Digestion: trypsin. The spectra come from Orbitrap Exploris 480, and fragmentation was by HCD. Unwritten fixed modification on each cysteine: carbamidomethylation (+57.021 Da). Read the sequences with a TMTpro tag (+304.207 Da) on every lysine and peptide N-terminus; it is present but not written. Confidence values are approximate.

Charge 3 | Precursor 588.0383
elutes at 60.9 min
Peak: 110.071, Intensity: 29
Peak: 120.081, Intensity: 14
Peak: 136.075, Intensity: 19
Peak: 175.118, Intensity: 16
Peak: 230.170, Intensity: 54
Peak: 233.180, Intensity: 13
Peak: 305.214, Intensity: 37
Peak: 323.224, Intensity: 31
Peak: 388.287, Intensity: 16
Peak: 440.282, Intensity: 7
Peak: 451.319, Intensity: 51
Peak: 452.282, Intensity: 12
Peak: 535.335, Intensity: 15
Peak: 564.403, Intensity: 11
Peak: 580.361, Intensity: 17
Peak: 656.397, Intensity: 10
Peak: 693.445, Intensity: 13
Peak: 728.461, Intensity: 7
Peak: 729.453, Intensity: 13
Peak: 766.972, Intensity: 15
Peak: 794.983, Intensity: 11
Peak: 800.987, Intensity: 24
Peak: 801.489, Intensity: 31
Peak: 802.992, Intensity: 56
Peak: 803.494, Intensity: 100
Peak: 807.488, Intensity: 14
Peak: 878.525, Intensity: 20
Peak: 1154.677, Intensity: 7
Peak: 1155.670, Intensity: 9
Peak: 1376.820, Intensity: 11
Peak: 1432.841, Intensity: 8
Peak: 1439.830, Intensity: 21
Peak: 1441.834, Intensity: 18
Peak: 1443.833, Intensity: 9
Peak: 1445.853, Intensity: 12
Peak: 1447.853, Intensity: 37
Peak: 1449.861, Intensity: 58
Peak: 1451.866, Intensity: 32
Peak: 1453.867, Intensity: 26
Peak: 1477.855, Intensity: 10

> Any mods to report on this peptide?
No modification to report.

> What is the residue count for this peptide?
It contains 7 residues.

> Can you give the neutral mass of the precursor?
1761.093 Da, obtained as 3 × (m/z − 1.00728).

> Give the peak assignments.
y1 = 451.32; y2 = 580.36; y3 = 693.45; y4 = 807.49; y5 = 878.53; b1 = 452.28; b4++ = 535.34; b6++ = 656.40; immonium F = 120.08; cleaved tag = 305.21

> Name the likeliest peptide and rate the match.
1. FKANLEK | near certain

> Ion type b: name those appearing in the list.
b1, b4 and b6.

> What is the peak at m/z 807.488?
The peak at m/z 807.488 belongs to y4, i.e. the last 4 residues (NLEK), charge 1+.

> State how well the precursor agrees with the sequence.
The mass error is -2.3 ppm, as the calculated m/z is 588.0396.

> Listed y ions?
y1, y2, y3, y4 and y5.